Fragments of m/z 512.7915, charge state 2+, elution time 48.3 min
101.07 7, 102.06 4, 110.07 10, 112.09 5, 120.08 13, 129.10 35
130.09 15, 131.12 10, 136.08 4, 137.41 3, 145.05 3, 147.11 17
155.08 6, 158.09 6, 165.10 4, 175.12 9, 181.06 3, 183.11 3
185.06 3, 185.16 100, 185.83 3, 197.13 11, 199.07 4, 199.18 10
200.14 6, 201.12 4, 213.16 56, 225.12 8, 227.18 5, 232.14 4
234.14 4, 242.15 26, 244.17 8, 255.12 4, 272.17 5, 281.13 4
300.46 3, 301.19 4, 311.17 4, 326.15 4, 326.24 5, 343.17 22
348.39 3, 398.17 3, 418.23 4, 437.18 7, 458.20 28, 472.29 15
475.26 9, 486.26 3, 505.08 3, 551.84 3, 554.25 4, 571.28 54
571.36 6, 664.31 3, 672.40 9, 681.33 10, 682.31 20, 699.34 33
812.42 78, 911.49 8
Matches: {"IVLQIDN[-17.0265]AR": 0.75}
Fragment ions: 175.12 [y1]; 343.17 [y3]; 458.20 [y4]; 571.28 [y5]; 699.34 [y6]; 812.42 [y7]; 911.49 [y8]; 213.16 [b2]; 326.24 [b3]; 158.09 [y1-NH3]; 554.25 [y5-NH3]; 681.33 [y6-H2O]; 682.31 [y6-NH3]; 185.16 [a2]; 242.15 [int LQ]; 101.07 [imm. Q]; 112.09 [imm. R-NH3]

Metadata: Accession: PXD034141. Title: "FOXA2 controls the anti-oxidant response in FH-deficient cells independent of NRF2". The sample was taken from Mus musculus. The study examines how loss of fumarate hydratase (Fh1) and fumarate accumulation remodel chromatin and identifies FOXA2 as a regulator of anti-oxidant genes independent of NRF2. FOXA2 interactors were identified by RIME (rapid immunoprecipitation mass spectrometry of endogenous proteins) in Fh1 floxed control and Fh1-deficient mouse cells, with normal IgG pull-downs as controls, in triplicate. Conditions of this sample: strain: Fh1fl/fl cell line; material: cells; genotype: wild type (Fh1 floxed); time: 48 hours culture; extract: RIME immunoprecipitation, on-bead tryptic digest. The digesting enzyme was trypsin. The spectra come from Q Exactive HF, and fragmentation was by HCD.